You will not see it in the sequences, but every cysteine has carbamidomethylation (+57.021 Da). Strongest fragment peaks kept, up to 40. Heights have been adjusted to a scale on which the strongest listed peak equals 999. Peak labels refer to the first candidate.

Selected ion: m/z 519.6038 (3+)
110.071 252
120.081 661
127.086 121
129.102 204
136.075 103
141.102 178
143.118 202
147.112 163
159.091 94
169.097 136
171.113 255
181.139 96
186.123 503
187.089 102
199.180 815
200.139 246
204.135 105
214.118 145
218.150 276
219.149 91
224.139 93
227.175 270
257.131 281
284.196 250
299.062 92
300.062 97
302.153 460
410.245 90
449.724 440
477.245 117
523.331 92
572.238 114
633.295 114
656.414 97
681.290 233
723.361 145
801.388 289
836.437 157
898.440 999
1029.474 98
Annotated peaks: {"147.11": "y1", "218.15": "y2", "633.30": "y5", "801.39": "y7", "898.44": "y8", "449.72": "y8++", "1029.47": "y9", "227.18": "b2", "284.20": "b3", "129.10": "y1-H2O", "200.14": "y2-H2O", "199.18": "a2", "141.10": "int. PA-CO", "143.12": "int. LG-CO", "169.10": "int. PA", "171.11": "int. LG", "302.15": "int. GLM", "110.07": "imm(H)", "136.08": "imm(Y)"}
Best candidate: ILGLMMPPAHYDAK
Assignment confidence: 99%
PTMs: none; Molecular formula: C71H113N17O18S2; Theoretical neutral mass: 1555.7891 Da; Share of listed intensity explained: 62%; Cleavages seen: 8 of 13; Species: Homo sapiens; Order taken from the database: L4-M5, P8-A9, H10-D12

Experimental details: Sample origin: Homo sapiens. Dynamic SILAC proteomics measured protein degradation rates in quiescent human primary fibroblasts that were wild type, ATG5 knockout or ATG7 knockout. Cells were labeled with heavy arginine and lysine for 0 to 6 days to compare basal autophagic flux between genotypes. The sample: strain: HCA2-hTert; material: primary fibroblasts; genotype: ATG7 knockout; treatment: heavy SILAC labeling (13C6 Arg, 13C6 Lys); time: 4 days of labeling; medium: SILAC MEM with 15% dialyzed FBS; setting: confluent quiescent culture. Which fragmentation method? HCD.